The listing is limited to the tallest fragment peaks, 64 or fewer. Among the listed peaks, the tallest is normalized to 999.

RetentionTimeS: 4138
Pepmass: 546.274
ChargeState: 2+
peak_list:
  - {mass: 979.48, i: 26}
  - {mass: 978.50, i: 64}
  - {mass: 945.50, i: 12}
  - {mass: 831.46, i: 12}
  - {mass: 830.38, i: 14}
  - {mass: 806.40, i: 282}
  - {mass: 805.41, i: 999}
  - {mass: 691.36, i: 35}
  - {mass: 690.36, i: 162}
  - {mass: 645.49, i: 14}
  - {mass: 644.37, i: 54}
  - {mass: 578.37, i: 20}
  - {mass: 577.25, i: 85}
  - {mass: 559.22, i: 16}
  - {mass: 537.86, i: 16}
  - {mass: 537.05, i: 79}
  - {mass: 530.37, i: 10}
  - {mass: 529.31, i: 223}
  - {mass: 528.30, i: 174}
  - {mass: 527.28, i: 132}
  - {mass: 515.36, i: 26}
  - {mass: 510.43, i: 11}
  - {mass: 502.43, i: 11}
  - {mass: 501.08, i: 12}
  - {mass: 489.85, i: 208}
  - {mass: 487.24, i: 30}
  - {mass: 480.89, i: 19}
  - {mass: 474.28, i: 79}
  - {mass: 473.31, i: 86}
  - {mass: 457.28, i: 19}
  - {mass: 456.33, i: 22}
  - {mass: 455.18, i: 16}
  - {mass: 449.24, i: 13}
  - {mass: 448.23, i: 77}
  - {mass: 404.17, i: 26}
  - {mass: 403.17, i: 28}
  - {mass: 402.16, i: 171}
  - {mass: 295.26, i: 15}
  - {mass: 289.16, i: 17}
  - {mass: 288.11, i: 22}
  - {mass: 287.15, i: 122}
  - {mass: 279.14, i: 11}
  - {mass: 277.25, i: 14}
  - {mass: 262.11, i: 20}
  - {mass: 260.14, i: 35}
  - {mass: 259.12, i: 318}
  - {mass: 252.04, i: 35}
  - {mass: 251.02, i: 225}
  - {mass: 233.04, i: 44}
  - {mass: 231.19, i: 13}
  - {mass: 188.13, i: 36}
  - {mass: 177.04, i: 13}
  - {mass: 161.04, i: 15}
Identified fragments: none
Top hit: no peptide assigned

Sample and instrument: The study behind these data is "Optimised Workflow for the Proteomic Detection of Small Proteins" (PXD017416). Taxonomy: Bacillus subtilis subsp. subtilis str. 168. Recorded for this sample: strain: 168 trp+; material: cells (intracellular proteins); extract: Lys-C digest; method: LTQ Orbitrap Elite, CID. The fragments were produced by CID. Fragment masses are of low resolution, good to about 0.5 m/z.